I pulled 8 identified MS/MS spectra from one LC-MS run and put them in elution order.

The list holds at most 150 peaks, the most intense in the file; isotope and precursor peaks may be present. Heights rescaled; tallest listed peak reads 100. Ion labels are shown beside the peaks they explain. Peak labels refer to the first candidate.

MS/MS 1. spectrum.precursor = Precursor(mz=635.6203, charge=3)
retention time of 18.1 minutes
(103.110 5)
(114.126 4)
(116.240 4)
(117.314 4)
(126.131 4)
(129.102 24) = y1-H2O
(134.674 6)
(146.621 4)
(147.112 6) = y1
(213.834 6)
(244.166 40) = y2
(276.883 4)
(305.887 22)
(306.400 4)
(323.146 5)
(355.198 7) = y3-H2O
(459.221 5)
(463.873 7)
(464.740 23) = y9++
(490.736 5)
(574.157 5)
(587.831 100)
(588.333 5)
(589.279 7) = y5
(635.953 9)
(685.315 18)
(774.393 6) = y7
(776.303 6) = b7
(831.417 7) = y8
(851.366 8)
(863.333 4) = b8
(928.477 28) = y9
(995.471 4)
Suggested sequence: DSTKDDNSNPGGKTDEPK
Confidence in the match: probable
Share of listed intensity explained: 40%; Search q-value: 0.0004; Order taken from the database: D1-N7, G12-K13, T14-E16

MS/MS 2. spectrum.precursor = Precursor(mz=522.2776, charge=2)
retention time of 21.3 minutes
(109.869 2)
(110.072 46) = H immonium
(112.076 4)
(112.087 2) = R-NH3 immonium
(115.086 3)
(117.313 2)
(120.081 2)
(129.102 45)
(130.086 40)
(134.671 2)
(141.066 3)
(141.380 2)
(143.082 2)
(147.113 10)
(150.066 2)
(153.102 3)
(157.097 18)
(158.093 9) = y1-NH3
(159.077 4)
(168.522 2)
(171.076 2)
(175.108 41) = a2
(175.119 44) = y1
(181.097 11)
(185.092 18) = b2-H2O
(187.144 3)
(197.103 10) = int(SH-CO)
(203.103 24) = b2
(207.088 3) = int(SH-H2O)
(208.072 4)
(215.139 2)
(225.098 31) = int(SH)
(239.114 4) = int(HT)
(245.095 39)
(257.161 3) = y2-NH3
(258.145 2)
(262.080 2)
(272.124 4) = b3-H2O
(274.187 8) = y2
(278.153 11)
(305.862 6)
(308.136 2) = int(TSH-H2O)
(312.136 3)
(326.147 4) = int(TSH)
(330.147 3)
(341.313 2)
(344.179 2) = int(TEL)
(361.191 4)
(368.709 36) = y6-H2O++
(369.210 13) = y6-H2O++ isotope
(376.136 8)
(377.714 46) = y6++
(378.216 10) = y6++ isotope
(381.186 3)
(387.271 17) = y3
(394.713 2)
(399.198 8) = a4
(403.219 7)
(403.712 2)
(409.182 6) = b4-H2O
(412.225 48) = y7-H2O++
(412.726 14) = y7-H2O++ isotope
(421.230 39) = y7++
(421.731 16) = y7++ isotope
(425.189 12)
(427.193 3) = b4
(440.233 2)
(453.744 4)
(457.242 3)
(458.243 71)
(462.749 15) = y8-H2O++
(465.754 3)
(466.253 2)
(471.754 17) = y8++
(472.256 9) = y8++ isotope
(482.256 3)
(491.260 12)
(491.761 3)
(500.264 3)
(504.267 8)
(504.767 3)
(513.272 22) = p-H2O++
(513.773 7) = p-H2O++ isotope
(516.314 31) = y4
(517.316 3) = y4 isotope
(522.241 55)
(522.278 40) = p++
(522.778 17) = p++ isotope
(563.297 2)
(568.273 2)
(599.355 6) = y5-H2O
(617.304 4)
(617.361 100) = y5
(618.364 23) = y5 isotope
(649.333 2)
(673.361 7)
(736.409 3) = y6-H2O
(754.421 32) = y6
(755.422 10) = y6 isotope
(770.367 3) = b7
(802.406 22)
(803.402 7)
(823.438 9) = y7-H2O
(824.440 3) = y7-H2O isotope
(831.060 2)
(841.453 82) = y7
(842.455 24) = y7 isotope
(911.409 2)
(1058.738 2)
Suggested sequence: TTSHTELVR
Confidence in the match: confident
Share of listed intensity explained: 66%; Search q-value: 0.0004; Order taken from the database: none

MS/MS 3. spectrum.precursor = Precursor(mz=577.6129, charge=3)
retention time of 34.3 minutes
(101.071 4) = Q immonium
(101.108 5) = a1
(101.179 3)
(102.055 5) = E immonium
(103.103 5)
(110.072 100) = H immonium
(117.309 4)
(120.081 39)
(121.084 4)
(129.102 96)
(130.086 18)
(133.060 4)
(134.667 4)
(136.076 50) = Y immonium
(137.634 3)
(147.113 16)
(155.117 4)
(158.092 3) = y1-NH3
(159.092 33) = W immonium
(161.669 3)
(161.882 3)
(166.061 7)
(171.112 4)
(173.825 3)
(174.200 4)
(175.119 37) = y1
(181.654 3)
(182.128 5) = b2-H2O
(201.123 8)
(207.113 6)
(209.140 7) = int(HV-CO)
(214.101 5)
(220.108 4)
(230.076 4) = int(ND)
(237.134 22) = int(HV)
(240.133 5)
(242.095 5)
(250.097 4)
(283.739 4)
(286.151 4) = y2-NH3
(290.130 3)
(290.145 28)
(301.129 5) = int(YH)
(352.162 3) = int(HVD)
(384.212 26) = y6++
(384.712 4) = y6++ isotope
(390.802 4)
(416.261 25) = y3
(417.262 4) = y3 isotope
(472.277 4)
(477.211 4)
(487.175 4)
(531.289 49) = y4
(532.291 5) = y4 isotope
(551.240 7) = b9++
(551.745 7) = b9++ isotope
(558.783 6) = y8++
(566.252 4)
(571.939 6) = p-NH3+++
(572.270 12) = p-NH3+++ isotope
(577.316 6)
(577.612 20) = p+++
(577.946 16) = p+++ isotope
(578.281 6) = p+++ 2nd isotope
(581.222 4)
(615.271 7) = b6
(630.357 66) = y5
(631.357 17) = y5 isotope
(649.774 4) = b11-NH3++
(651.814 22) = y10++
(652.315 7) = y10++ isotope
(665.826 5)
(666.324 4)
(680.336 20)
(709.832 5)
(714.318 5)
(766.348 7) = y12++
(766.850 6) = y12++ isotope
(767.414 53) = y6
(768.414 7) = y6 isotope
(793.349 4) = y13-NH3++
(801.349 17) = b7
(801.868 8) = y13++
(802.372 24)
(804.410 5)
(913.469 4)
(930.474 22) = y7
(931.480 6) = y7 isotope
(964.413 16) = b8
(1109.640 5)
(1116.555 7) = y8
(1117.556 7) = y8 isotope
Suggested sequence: KANDGEWYHVDIQR
Confidence in the match: confident
Share of listed intensity explained: 65%; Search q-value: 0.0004; Order taken from the database: N3-D4, G5-E6, I12-Q13

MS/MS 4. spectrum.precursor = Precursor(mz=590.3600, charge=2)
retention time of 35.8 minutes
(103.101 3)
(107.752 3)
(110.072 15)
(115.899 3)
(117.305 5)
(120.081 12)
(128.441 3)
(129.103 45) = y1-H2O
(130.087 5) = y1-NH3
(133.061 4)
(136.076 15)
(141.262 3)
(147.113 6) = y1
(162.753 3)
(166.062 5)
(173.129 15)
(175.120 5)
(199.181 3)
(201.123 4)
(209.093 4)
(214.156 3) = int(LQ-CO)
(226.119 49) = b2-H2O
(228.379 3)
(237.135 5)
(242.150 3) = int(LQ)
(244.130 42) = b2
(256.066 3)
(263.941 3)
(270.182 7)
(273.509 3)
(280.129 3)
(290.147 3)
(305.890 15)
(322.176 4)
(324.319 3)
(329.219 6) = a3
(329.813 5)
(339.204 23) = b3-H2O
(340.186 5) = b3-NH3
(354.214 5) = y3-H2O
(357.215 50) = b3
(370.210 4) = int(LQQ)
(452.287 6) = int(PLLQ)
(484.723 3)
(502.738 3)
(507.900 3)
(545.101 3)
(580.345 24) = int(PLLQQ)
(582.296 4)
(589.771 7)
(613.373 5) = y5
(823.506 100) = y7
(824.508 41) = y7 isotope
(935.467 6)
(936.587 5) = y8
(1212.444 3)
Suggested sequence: DKIPLLQQPK
Confidence in the match: probable
Share of listed intensity explained: 68%; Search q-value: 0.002; Order taken from the database: D1-K2, P4-L5, L6-P9

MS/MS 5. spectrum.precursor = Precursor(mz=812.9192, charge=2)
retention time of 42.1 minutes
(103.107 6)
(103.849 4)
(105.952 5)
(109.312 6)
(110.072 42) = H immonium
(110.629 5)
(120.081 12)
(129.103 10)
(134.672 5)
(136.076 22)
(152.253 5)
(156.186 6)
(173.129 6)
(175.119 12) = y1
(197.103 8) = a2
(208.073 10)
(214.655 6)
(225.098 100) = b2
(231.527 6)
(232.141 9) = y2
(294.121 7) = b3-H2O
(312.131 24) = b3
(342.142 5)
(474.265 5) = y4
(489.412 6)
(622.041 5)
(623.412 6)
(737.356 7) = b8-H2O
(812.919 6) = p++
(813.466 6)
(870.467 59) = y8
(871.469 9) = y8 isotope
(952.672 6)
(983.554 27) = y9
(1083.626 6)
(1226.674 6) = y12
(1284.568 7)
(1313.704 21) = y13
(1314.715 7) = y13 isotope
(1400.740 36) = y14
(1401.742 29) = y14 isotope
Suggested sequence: SHSSGSVLPLGELEGR
Confidence in the match: confident
Share of listed intensity explained: 72%; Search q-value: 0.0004; Order taken from the database: S1-H2, G5-V7, P9-E12, L13-E14

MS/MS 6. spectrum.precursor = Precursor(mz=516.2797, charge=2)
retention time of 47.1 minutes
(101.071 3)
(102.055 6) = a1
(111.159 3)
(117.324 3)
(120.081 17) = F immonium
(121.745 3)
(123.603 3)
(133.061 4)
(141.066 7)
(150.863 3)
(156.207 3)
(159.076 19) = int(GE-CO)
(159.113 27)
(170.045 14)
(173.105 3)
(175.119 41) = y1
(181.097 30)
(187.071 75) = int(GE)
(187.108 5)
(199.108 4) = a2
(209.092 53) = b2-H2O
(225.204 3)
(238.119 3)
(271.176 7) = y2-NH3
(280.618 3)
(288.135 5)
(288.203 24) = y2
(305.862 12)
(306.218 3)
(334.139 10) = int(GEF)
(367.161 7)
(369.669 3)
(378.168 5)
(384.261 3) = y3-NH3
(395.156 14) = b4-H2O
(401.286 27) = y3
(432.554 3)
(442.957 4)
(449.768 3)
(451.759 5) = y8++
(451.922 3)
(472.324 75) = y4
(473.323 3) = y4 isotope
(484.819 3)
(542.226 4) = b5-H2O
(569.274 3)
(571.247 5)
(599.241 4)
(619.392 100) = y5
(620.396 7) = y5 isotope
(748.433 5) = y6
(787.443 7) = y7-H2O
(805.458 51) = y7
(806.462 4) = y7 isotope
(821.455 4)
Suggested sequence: EPGEFALLR
Confidence in the match: confident
Share of listed intensity explained: 75%; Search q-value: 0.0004; Order taken from the database: none

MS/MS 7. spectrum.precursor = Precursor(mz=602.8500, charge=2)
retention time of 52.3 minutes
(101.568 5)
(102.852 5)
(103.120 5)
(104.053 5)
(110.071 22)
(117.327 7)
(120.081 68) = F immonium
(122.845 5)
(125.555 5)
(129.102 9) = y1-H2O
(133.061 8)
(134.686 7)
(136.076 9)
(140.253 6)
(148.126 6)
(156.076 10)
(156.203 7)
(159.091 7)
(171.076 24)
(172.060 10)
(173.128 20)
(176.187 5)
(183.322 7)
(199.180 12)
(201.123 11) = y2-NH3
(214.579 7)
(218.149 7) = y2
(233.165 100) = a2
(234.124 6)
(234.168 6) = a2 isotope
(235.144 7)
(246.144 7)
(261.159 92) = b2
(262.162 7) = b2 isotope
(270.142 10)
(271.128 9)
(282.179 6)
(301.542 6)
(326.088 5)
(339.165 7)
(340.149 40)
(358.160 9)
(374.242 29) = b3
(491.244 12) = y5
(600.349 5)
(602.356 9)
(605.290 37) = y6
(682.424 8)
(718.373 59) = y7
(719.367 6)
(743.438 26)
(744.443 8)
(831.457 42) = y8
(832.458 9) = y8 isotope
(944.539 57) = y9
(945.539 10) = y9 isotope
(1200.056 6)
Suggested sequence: LFLLINSGEAK
Confidence in the match: confident
Share of listed intensity explained: 59%; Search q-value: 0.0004; Order taken from the database: L1-F2, S7-E9, A10-K11

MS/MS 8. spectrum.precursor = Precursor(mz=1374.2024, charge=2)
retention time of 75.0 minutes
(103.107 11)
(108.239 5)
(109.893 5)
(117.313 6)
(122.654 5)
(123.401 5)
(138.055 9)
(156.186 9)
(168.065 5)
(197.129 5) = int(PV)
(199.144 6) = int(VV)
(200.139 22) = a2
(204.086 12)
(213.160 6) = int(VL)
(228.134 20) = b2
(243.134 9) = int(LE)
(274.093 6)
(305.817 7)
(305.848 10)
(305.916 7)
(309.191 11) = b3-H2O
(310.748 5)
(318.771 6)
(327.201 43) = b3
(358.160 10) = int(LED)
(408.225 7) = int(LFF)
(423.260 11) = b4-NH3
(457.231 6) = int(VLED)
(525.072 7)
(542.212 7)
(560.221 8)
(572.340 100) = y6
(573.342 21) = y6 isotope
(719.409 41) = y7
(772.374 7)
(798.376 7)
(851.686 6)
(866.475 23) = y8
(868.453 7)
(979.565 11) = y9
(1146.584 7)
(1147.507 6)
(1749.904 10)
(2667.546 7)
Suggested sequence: QVVLEDSLDPVDTGNWLFFPGATVK
Confidence in the match: probable
Share of listed intensity explained: 65%; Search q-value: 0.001; Order taken from the database: Q1-V2, L4-W16, P20-K25

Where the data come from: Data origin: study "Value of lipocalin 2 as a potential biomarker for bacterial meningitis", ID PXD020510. organism=Homo sapiens. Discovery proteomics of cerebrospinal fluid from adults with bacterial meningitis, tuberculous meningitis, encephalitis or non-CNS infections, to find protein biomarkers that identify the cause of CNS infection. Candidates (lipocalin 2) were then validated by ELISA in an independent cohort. Conditions of this sample: material: cerebrospinal fluid. Digested with trypsin. The instrument used was Q Exactive HF.